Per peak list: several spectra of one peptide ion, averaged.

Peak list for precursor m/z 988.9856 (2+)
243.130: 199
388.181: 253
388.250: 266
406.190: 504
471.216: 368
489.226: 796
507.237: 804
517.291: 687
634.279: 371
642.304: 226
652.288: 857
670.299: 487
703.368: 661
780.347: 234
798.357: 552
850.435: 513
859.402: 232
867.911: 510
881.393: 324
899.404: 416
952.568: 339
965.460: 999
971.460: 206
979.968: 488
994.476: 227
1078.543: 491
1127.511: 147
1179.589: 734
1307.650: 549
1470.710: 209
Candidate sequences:
1. ELYTYQTLDFWEQIK (99%)
Mods: none | Share of listed intensity explained: 91% | Backbone bonds with an ion: 11 of 14
Annotation:
243.130: 199 (b2)
388.181: 253 (b3-H2O)
388.250: 266 (y3)
406.190: 504 (b3)
471.216: 368 (n/a)
489.226: 796 (b4-H2O)
507.237: 804 (b4)
517.291: 687 (y4)
634.279: 371 (n/a)
642.304: 226 (a5)
652.288: 857 (b5-H2O)
670.299: 487 (b5)
703.368: 661 (y5)
780.347: 234 (b6-H2O)
798.357: 552 (b6)
850.435: 513 (y6)
859.402: 232 (y13-NH3²⁺)
867.911: 510 (y13²⁺)
881.393: 324 (b7-H2O)
899.404: 416 (b7)
952.568: 339 (n/a)
965.460: 999 (y7)
971.460: 206 (n/a)
979.968: 488 (parent-H2O²⁺)
994.476: 227 (b8-H2O)
1078.543: 491 (y8)
1127.511: 147 (b9)
1179.589: 734 (y9)
1307.650: 549 (y10)
1470.710: 209 (y11)

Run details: The specimen is from Zea mays. Ions fragmented via CID.